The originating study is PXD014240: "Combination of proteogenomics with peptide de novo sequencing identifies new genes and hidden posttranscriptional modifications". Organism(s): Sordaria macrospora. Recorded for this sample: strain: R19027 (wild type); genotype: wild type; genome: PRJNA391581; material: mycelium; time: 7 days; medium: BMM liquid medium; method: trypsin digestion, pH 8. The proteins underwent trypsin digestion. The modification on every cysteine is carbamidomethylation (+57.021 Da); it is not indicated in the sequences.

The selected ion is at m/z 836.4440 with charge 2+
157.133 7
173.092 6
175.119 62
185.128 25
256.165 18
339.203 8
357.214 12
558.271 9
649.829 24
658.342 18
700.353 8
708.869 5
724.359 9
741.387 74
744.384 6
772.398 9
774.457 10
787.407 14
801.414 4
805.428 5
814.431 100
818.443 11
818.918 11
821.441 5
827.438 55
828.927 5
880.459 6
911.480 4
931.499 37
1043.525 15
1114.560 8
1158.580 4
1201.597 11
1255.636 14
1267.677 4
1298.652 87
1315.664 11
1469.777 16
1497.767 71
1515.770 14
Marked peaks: y1 +R at 175.119, y7 at 741.387, y12 at 1315.664, y12^2 at 658.342, y13^2 +T at 708.869, y14^2 +A at 744.384, b2 +LA at 185.128, b3 +A at 256.165, b4 +T at 357.214, b9 at 931.499, b13 at 1267.677, b15 +TE at 1497.767, y7-17 at 724.359, y8-17 at 880.459, y9-17 at 1043.525, y10-17 at 1114.560, y11-17 at 1201.597, y12-17 at 1298.652, y12-17^2 at 649.829, y13-17^2 at 700.353, b4-18 at 339.203, a2 at 157.133, a15 at 1469.777, p-18^2 at 827.438, internal AT at 173.092
Best candidate: LAATPSAYRPPAATER
Probability: 90%
Modifications: none
Formula: C73H118N22O23
Calculated monoisotopic mass: 1670.8740 Da
Error: -0.3 ppm
Explained intensity: 73%
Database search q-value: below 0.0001
Source protein: Eukaryotic translation initiation factor 3 subunit A (TIF32, A0A8S8ZVP5)
Location: 896-911
Taxon: Sordaria macrospora
Observed mass: 1670.873 Da